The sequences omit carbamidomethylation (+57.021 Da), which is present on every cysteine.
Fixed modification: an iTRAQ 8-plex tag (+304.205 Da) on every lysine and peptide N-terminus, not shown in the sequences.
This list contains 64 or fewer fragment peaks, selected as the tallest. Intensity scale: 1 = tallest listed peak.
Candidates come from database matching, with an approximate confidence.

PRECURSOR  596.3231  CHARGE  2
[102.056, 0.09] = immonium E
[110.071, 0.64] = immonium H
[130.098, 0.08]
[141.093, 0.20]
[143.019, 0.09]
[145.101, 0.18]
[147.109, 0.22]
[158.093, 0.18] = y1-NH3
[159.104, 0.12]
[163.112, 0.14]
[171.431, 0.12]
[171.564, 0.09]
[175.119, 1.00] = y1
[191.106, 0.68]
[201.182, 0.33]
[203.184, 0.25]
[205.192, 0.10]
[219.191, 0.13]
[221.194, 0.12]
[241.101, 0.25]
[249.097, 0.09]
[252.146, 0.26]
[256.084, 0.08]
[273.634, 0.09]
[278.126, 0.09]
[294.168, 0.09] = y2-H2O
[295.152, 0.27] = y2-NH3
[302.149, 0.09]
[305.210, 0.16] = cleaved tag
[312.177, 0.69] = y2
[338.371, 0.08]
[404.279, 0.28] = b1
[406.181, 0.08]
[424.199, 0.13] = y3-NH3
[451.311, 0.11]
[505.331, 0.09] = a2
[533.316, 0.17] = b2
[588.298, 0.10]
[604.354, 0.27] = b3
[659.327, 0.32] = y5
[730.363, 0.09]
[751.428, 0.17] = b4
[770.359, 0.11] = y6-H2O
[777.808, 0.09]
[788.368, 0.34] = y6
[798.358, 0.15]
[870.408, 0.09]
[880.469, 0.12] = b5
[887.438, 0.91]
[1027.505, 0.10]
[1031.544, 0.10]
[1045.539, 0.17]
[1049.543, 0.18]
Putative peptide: VEAFEHR
Est. probability: 0.99
Runners-up: none close
Calculated mass: 1190.6351 Da | Precursor neutral mass: 1190.632 Da

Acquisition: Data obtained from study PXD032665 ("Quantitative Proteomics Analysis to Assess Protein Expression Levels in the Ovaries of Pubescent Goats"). The sample was taken from Capra hircus. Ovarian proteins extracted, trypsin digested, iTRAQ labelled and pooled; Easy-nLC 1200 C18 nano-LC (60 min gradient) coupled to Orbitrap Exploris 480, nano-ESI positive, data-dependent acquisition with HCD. Conditions of this sample: strain: Anhui white goat; material: ovary; itraq mix: prepubertal and pubertal ovaries. Enzymatic digestion was performed using trypsin.